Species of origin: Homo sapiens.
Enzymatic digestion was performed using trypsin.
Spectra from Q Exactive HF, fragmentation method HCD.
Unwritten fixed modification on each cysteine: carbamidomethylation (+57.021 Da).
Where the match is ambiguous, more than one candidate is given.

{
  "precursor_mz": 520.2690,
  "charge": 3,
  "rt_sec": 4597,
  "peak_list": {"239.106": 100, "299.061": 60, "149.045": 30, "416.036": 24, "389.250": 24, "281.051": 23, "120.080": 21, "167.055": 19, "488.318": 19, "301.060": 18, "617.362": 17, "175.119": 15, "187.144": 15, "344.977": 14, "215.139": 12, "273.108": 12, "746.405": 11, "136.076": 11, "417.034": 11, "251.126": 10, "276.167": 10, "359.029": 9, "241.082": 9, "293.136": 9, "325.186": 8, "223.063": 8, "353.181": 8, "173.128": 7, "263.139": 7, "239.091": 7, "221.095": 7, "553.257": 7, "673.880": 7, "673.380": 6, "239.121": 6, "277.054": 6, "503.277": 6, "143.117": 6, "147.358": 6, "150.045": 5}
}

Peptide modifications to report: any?
No, nothing to report.

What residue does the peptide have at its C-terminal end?
R (arginine).

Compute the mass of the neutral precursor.
Multiplying (m/z − 1.00728) by 3 gives a neutral mass of 1557.785 Da.

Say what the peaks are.
* 175.119 = y1 +R
* 276.167 = y2 +T
* 389.250 = y3 +L
* 488.318 = y4 +V
* 617.362 = y5 +E
* 746.405 = y6 +E
* 353.181 = b3-18
* 553.257 = b5-18
* 215.139 = a2

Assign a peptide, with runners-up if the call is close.
ELQEALEEEVLTR (confident, 99%)

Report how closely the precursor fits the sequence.
The m/z should be 520.2701 in theory, so the error is -2.2 ppm.